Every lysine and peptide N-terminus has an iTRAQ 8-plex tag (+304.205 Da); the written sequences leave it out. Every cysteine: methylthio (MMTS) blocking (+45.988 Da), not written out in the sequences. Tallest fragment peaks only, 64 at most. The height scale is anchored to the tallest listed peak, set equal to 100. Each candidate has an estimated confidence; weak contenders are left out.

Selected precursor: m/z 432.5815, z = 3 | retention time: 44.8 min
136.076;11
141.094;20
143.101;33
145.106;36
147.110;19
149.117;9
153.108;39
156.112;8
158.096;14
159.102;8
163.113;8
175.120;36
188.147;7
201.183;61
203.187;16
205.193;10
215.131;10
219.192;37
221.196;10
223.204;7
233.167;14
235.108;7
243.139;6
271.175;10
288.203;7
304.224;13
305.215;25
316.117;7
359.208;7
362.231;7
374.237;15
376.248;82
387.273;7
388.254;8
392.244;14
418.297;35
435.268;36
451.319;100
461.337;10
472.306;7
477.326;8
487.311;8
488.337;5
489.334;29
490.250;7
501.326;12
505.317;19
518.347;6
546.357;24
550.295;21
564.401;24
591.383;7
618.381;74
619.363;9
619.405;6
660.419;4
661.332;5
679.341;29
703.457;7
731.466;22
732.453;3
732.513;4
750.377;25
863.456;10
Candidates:
#1 QLAEDFLR, 99%
Modifications: only the fixed ones
Calculated mass: 1294.7188 Da
Precursor error: +3.0 ppm
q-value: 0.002
Protein match: Probable ATP-dependent RNA helicase DDX17 (DDX17, Q92841)
Position in protein: 365-372
Protein's organism: Homo sapiens
Neutral mass: 1294.723 Da
Fragment matches: 175.120 [y1]; 271.175 [y2-NH3]; 288.203 [y2]; 435.268 [y3]; 546.357 [b2]; 550.295 [y4]; 661.332 [y5-H2O]; 679.341 [y5]; 750.377 [y6]; 863.456 [y7]

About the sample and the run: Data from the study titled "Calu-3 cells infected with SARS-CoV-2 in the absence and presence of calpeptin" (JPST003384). Sample origin: Homo sapiens. Sample details: strain: Calu-3; material: cells. Protein cleavage by trypsin. Data acquired on TripleTOF 5600.